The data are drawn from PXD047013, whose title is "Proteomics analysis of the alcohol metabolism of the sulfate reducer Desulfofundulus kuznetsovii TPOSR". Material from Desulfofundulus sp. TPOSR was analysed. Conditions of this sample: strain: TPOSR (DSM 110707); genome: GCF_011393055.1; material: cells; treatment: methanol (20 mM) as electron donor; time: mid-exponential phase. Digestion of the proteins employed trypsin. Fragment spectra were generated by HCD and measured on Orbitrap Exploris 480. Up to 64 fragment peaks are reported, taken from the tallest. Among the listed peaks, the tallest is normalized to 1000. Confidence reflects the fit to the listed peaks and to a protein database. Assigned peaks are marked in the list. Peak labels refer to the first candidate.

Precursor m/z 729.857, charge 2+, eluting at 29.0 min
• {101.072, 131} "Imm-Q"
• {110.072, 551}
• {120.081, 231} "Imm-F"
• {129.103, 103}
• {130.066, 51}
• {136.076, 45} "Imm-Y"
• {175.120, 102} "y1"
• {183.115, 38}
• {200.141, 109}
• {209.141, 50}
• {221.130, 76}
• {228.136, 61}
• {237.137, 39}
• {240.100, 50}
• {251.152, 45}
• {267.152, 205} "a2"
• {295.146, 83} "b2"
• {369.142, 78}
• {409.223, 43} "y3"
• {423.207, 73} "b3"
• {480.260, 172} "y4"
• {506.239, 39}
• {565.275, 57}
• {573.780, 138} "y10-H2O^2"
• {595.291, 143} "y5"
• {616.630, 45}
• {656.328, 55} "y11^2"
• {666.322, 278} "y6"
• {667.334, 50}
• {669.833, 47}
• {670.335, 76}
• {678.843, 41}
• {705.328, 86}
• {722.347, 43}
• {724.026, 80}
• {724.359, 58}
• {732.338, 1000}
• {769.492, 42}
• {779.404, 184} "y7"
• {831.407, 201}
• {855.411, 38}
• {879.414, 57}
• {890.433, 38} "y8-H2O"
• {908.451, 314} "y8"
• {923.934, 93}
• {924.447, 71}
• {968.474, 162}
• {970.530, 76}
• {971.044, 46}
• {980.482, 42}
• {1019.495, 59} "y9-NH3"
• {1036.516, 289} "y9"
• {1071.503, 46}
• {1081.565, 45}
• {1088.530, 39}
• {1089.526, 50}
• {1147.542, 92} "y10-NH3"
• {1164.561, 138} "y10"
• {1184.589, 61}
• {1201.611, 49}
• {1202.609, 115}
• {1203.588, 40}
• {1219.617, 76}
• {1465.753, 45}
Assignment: FFQQEIADAAYR (high)
Intensity explained: 40%
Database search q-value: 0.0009
Stretches of unproven order: A10-Y11